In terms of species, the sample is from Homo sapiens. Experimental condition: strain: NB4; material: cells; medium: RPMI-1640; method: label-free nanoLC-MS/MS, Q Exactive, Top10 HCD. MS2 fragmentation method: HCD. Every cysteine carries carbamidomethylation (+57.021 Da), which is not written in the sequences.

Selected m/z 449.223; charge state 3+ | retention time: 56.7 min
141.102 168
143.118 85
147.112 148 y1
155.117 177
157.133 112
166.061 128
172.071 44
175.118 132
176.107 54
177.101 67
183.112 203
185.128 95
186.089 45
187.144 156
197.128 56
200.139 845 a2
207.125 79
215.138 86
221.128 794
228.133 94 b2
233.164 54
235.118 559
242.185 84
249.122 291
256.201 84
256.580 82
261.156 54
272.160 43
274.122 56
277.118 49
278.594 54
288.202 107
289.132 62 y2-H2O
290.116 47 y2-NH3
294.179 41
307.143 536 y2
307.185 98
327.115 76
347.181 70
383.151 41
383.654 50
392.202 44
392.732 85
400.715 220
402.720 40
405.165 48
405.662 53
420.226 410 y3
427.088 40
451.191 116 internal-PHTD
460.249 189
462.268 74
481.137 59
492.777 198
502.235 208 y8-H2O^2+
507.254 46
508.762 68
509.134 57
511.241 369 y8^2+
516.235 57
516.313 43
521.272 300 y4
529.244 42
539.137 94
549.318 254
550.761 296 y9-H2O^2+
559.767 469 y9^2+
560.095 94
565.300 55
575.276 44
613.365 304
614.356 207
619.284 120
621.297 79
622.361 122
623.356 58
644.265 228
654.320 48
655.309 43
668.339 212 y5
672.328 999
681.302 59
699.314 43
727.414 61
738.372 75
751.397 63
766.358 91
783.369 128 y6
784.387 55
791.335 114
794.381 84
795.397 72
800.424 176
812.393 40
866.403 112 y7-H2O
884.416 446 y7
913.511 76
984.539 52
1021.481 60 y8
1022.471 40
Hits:
1. NLPHTDFTLCK | 99%
Elemental formula: C59H92N16O18S; Theoretical neutral mass: 1344.6496 Da; Matched intensity: 34%; Protein: Eukaryotic translation initiation factor 3 subunit K (EIF3K, Q9UBQ5); Order not shown by the fragments: N1-L2